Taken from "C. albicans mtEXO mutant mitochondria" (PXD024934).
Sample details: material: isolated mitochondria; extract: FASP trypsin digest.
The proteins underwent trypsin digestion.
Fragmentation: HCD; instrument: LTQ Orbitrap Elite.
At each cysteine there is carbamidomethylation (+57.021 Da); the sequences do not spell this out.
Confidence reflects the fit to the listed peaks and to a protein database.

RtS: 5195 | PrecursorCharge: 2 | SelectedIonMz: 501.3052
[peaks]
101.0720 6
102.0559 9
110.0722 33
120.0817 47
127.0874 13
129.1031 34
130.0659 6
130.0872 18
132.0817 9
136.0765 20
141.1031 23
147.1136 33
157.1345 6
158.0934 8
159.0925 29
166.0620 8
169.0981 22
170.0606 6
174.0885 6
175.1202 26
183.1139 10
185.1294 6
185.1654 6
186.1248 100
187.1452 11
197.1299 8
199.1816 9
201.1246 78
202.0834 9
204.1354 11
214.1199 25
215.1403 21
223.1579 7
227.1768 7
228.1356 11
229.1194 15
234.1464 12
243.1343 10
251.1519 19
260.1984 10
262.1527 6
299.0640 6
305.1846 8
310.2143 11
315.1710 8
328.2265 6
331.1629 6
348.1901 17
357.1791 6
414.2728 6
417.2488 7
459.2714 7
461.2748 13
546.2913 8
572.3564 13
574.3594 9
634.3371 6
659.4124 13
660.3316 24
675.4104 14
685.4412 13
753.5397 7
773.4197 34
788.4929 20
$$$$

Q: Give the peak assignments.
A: 129.1031: y1-H2O, 130.0872: y1-NH3, 147.1136: y1, 186.1248: a2, 214.1199: b2, 234.1464: y2, 310.2143: int(LTL-H2O), 315.1710: int(LNS), 328.2265: int(LTL), 331.1629: y3-NH3, 348.1901: y3, 461.2748: y4, 574.3594: y5, 675.4104: y6, 788.4929: y7

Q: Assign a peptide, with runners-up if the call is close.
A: NVLTLLNSK (almost certain, 99%)